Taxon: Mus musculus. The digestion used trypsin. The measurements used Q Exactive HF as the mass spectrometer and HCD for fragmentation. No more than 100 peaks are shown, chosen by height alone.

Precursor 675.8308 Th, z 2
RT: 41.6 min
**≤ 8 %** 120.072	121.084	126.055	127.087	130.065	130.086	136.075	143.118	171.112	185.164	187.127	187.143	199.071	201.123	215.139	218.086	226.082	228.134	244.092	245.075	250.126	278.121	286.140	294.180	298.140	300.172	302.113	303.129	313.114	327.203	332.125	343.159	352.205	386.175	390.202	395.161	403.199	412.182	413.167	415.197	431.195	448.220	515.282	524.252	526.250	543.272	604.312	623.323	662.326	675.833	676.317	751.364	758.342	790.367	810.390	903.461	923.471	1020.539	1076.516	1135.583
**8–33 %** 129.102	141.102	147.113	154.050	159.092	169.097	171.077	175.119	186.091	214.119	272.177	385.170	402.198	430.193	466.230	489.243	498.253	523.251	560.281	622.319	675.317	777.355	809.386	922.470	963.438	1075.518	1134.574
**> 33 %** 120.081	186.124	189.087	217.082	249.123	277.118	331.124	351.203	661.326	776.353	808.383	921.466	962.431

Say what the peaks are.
[(120.081, "imm(F)"), (121.084, "imm(F) 13C"), (129.102, "y1-H2O"), (130.086, "y1-NH3"), (143.118, "int. LG-CO"), (147.113, "y1"), (171.112, "int. LG"), (186.124, "int. NV-CO"), (187.127, "int. NV-CO 13C"), (189.087, "a2"), (199.071, "b2-H2O"), (214.119, "int. NV"), (217.082, "b2"), (218.086, "b2 13C"), (226.082, "int. EN-H2O"), (244.092, "int. EN"), (286.140, "int. GEV"), (294.180, "y2"), (303.129, "a3"), (313.114, "b3-H2O"), (327.203, "int. NVL"), (331.124, "b3"), (332.125, "b3 13C"), (343.159, "int. ENV"), (351.203, "y3"), (352.205, "y3 13C"), (402.198, "a4"), (403.199, "a4 13C"), (412.182, "b4-H2O"), (413.167, "b4-NH3"), (430.193, "b4"), (431.195, "b4 13C"), (448.220, "y4-H2O"), (466.230, "y4"), (515.282, "a5"), (523.251, "y5"), (524.252, "y5 13C"), (526.250, "b5-NH3"), (543.272, "b5"), (604.312, "y6-H2O"), (622.319, "y6"), (623.323, "y6 13C"), (675.833, "precursor++"), (751.364, "y7"), (790.367, "y8-H2O"), (808.383, "y8"), (809.386, "y8 13C"), (810.390, "y8 13C2"), (903.461, "y9-H2O"), (921.466, "y9"), (922.470, "y9 13C"), (923.471, "y9 13C2"), (1020.539, "y10"), (1134.574, "y11"), (1135.583, "y11 13C")]

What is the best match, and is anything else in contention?
SENVLGEVGDGFK - very strong

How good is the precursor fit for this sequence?
Calculated m/z 675.8304 implies an error of +0.5 ppm.